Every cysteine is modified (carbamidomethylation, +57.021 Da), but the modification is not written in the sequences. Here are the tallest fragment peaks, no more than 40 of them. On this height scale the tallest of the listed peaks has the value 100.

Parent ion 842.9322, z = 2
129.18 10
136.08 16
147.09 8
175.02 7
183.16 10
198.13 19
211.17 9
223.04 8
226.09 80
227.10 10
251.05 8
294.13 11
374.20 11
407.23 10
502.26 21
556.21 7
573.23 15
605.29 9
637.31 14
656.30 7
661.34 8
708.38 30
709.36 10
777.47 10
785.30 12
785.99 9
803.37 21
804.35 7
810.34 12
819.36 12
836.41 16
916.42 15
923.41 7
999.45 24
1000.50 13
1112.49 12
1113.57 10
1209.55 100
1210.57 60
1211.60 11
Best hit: YSPQPLYQATELFK [99%]
Intensity explained: 55%; Cleavages seen: 10 of 13; Source protein: DUF1838 domain-containing protein (Tery_1992, Q113T1); Location: 146-159; Protein's organism: Trichodesmium erythraeum; Neutral mass: 1683.850 Da
Interpreted peaks:
147.09 y1
223.04 a2
251.05 b2
294.13 y2
407.23 y3
556.21 b5-NH3
573.23 b5
605.29 y10++
637.31 y5
708.38 y6
709.36 y6 M+1
819.36 y7-NH3
836.41 y7
999.45 y8
1000.50 y8 M+1
1112.49 y9
1113.57 y9 M+1
1209.55 y10
1210.57 y10 M+1

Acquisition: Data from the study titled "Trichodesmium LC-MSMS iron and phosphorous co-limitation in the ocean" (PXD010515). Source species: Trichodesmium erythraeum IMS101. The sample: strain: IMS101. Digestion of the proteins employed trypsin. Measurements were performed with Orbitrap Fusion as the instrument. MS2 resolution: low (0.5 m/z tolerance).